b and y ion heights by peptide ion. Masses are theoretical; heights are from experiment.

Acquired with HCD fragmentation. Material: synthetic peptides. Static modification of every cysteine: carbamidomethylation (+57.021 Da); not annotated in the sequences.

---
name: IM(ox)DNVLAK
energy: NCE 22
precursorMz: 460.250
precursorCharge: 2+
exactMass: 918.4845
Mz: [147.113, 218.150, 261.127, 331.234, 376.154, 403.707, 430.302, 490.197, 544.345, 589.265, 659.372, 702.349, 773.386, 806.408]
relInt: [15, 21, 28, 10, 5, 24, 2, 2, 8, 11, 100, 5, 4, 85]
ion: ["y1", "y2", "b2", "y3", "b3", "y7++", "y4", "b4", "y5", "b5", "y6", "b6", "b7", "y7"]

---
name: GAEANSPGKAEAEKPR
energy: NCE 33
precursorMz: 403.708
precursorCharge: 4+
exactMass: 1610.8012
Mz: [129.066, 175.119, 272.172, 300.677, 361.537, 390.547, 400.267, 400.717, 464.764, 493.275, 529.309, 541.801, 585.317, 600.346, 642.339, 677.857, 729.389, 800.426, 985.543]
relInt: [22, 7, 26, 11, 15, 9, 18, 4, 12, 25, 14, 100, 31, 15, 17, 4, 15, 24, 6]
ion: ["b2", "y1", "y2", "y5++", "y10+++", "y11+++", "y3", "y7++", "y8++", "y9++", "y4", "y10++", "y11++", "y5", "y12++", "y13++", "y6", "y7", "y9"]

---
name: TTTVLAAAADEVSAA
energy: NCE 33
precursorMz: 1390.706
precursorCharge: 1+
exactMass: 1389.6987
Mz: [403.219, 516.303, 587.340, 658.377, 729.414]
relInt: [88, 66, 83, 100, 84]
ion: ["b4", "b5", "b6", "b7", "b8"]

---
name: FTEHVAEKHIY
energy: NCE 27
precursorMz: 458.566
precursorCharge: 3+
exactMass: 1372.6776
Mz: [182.081, 249.123, 258.116, 295.165, 307.650, 380.703, 407.690, 430.237, 432.224, 498.767, 515.225, 540.267, 560.319, 563.288, 596.809, 613.812, 685.330, 689.362, 760.399, 814.373, 859.467, 942.468, 996.526]
relInt: [33, 8, 3, 11, 2, 2, 1, 2, 9, 25, 8, 8, 4, 33, 8, 100, 2, 5, 19, 4, 11, 2, 2]
ion: ["y1", "b2", "b4++", "y2", "b5++", "y6++", "b7++", "y7++", "y3", "y8++", "b4", "b9++", "y4", "y9++", "b10++", "y10++", "b6", "y5", "y6", "b7", "y7", "b8", "y8"]

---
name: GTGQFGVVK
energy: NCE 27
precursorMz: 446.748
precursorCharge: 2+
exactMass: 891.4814
Mz: [147.113, 159.076, 246.181, 339.203, 344.156, 345.250, 367.713, 402.271, 418.237, 491.225, 549.340, 647.315, 677.398, 734.420, 746.383]
relInt: [18, 30, 15, 2, 2, 3, 3, 21, 8, 1, 45, 1, 11, 100, 1]
ion: ["y1", "b2", "y2", "y6++", "b4", "y3", "y7++", "y4", "y8++", "b5", "y5", "b7", "y6", "y7", "b8"]

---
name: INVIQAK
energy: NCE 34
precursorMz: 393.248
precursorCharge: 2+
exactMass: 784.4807
Mz: [147.113, 218.150, 228.134, 327.203, 346.208, 459.293, 558.361, 568.345, 672.404]
relInt: [43, 53, 70, 31, 67, 82, 64, 6, 100]
ion: ["y1", "y2", "b2", "b3", "y3", "y4", "y5", "b5", "y6"]

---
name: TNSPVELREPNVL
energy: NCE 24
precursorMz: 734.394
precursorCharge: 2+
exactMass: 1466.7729
Mz: [132.102, 216.098, 231.170, 303.130, 345.213, 400.183, 442.266, 499.251, 513.764, 562.291, 571.309, 583.332, 619.312, 626.848, 628.294, 668.846, 683.870, 727.410, 741.378, 840.494, 897.479, 969.536, 1026.521, 1068.605, 1123.574, 1165.658, 1237.617, 1252.690, 1336.686]
relInt: [5, 68, 13, 57, 2, 2, 26, 9, 1, 3, 8, 96, 40, 69, 9, 100, 3, 34, 8, 30, 14, 33, 28, 13, 2, 85, 12, 35, 1]
ion: ["y1", "b2", "y2", "b3", "y3", "b4", "y4", "b5", "b9++", "b10++", "y5", "y10++", "b11++", "y11++", "b6", "b12++", "y12++", "y6", "b7", "y7", "b8", "y8", "b9", "y9", "b10", "y10", "b11", "y11", "b12"]